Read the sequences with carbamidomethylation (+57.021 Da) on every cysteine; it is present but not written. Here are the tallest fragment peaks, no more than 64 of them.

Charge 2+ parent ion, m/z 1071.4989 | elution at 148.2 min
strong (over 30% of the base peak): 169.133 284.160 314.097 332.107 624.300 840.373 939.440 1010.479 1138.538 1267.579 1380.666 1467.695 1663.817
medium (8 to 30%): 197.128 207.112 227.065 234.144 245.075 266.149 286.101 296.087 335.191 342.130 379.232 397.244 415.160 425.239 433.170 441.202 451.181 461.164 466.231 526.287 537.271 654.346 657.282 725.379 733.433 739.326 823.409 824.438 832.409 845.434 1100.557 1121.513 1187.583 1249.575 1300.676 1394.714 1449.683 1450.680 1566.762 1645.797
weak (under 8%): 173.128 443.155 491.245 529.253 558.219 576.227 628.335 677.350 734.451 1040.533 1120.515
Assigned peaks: y2 at 234.14; y3 at 335.19; y4 at 466.23; y5 at 537.27; y6 at 624.30; y7 at 739.33; y8 at 840.37; y9 at 939.44; y10 at 1010.48; y11 at 1138.54; y12 at 1267.58; y13 at 1380.67; y14 at 1467.70; y15 at 1566.76; y16 at 1663.82; y16^2 at 832.41; b2 at 245.08; b3 at 332.11; b5 at 576.23; y11-NH3 at 1121.51; y12-H2O at 1249.58; y14-H2O at 1449.68; y14-NH3 at 1450.68; y16-H2O at 1645.80; y16-H2O^2 at 823.41; b2-H2O at 227.07; b3-H2O at 314.10; b4-H2O at 461.16; b5-H2O at 558.22; b6-H2O at 657.28; int(PV-CO) at 169.13; int(PV) at 197.13; int(PVS-H2O) at 266.15; int(PVS) at 284.16; int(PVSL) at 397.24; int(PVSLE) at 526.29; int(PVSLEQ) at 654.35
Match: Q[+0.9840]DSFPVSLEQAVTDSAMTSK
ID confidence: very strong
Measured neutral mass: 2140.983 Da; Residues the ladder does not order: Q1-D2, S19-K20

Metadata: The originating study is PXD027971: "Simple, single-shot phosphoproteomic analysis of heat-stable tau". Species listed for the study: Macaca mulatta and Rattus norvegicus. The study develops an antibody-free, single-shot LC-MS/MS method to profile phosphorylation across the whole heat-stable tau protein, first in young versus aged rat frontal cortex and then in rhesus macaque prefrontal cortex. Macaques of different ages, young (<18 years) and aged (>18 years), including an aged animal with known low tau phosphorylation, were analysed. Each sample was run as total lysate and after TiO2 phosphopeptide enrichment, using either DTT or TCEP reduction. Protein cleavage by trypsin. MS/MS acquired on Q Exactive.